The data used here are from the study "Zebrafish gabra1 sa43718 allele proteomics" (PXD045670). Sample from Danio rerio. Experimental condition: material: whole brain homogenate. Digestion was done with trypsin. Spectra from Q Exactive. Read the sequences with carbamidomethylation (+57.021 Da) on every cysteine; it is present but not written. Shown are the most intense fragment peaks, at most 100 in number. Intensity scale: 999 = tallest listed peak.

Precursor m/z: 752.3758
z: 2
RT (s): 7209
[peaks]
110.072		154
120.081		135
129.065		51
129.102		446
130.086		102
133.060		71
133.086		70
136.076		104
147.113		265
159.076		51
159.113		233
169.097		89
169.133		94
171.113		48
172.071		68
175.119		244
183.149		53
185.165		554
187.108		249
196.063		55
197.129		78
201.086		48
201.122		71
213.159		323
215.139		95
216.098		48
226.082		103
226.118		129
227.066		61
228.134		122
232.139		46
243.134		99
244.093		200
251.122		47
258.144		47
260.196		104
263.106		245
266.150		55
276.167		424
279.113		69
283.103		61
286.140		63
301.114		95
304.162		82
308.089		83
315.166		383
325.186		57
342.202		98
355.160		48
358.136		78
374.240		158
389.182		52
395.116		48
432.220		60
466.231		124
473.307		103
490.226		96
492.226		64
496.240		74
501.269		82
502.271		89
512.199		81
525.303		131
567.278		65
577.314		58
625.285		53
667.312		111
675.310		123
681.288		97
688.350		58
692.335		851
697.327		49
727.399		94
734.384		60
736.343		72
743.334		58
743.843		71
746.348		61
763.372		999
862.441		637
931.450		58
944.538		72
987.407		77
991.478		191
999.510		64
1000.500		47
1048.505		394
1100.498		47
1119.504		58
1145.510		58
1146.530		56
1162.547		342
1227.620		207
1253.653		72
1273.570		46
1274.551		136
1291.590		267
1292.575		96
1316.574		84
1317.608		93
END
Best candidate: VLENGEVAPYQER [0.99]
Chemical formula: C65H102N18O23; Precursor error: +0.3 ppm; Intensity explained: 48%; Bond coverage: 10 of 12; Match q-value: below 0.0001; Precursor neutral mass: 1502.737 Da; Residues the ladder does not order: V1-L2, P9-Y10
Labelled peaks: 136.076 imm. Y, 169.097 internal AP, 171.113 internal VA, 172.071 internal NG, 175.119 y(1), 185.165 a(2), 213.159 b(2), 215.139 internal LE-28, 216.098 internal EN-28, 226.082 internal EN-18, 243.134 internal LE, 244.093 internal EN, 283.103 internal ENG-18, 286.140 internal GEV, 301.114 internal ENG, 304.162 y(2), 342.202 b(3), 389.182 internal PYQ, 432.220 y(3), 496.240 y(8)^2, 625.285 b(6)-17, 675.310 y(5)-17, 692.335 y(5), 746.348 y(6)-17, 763.372 y(6), 862.441 y(7), 991.478 y(8), 1048.505 y(9), 1145.510 y(10)-17, 1162.547 y(10), 1273.570 y(11)-18, 1291.590 y(11)